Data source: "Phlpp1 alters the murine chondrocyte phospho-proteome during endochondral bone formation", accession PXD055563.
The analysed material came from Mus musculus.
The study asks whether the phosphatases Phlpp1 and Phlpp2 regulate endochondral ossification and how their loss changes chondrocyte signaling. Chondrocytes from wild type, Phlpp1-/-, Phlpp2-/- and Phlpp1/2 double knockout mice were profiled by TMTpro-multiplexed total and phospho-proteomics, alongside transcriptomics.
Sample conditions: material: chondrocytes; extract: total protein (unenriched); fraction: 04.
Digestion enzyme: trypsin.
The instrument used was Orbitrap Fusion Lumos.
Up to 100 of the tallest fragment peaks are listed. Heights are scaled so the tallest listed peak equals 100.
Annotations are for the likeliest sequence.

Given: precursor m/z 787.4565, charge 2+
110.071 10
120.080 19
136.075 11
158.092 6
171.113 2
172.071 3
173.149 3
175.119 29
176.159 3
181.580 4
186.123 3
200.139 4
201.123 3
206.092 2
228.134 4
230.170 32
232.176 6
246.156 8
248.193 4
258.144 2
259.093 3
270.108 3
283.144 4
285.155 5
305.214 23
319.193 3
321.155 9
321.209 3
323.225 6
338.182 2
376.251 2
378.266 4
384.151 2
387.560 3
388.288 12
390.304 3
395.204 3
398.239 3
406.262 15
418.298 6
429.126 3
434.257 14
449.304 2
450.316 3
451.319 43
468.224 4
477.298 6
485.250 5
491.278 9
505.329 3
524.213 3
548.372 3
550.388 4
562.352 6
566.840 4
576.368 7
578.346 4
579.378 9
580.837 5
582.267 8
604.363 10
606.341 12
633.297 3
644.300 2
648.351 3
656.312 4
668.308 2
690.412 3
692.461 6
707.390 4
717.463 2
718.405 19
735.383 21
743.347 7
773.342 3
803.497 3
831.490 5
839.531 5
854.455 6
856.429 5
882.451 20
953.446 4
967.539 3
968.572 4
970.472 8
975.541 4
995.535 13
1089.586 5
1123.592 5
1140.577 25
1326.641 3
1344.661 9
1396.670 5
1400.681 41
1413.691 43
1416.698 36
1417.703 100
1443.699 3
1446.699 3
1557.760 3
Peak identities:
mz,ion
451.319,y1
579.378,y2
692.461,y3
839.531,y4
968.572,y5
406.262,b1
477.298,b2
606.341,b3
735.383,b4
882.451,b5
995.535,b6
1123.592,b7
562.352,y2-NH3
378.266,a1
449.304,a2
578.346,a3
707.390,a4
854.455,a5
967.539,a6
120.080,imm. F
305.214,tag ion
Best match: (tmtpro)-TAEEFLQK(tmtpro)
Chance of being right: 99%
Runners-up: -
Mods: a TMTpro tag on the N-terminus and a TMTpro tag on K8; Formula: C59[13C]14H118N12[15N]4O21; Calculated monoisotopic mass: 1572.9009 Da; Mass error: -1.5 ppm; Matched intensity: 26%; Bonds covered: 7 of 7; Protein: Scinderin (Scin, Q60604); Observed mass: 1572.898 Da; Order not fixed by the main ion series: none